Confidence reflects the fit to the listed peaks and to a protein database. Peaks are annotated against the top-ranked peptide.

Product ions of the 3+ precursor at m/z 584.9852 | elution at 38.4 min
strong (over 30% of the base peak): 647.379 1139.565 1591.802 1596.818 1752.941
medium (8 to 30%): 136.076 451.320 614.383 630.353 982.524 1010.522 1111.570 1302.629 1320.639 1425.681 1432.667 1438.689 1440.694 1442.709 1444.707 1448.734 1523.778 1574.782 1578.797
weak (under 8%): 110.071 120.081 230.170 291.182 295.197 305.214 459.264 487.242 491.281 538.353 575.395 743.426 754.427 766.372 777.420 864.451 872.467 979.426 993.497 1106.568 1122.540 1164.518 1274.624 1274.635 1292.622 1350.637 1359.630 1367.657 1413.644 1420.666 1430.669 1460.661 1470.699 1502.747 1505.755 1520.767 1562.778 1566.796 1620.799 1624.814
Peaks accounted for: y1 +K(+304.21) = 451.320, y2 +Y = 614.383, y3 +E = 743.426, y4 +E = 872.467, y6 +FS = 1106.568, y8 +AD = 1292.622, b3 +(+304.21)-RAD = 647.379, b6 +FSE = 1010.522, b7 +E = 1139.565, b8 +Y = 1302.629, y8-H2O = 1274.624, b3-NH3 = 630.353, b4-NH3 = 777.420, b5-NH3 = 864.451, b6-NH3 = 993.497, b7-NH3 = 1122.540, a6 = 982.524, a7 = 1111.570, a8 = 1274.635, parent = 1752.941, imm. F = 120.081, imm. Y = 136.076, intact tag = 305.214
Candidate: (+304.21)-RADFSEEYK(+304.21) - almost certain
Formula: C66[13C]14H123N15[15N]4O24; Monoisotopic mass: 1751.9339 Da; Explained intensity: 42%; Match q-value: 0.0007; Protein match: 2',3'-cyclic-nucleotide 3'-phosphodiesterase (Cnp, P13233); Organism: Rattus norvegicus; Observed mass: 1751.934 Da; Specificity: one end was not made by the enzyme

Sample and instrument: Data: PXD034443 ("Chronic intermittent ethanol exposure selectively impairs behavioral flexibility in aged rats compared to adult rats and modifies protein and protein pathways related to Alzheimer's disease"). This sample is of Rattus norvegicus origin. Sample details: material: hippocampus; time: young adult (8 weeks old at start); tmt mix: ethanol gavage and water gavage rats; fraction: 20. The protein sample was treated with trypsin for digestion. Acquisition was done on Q Exactive HF.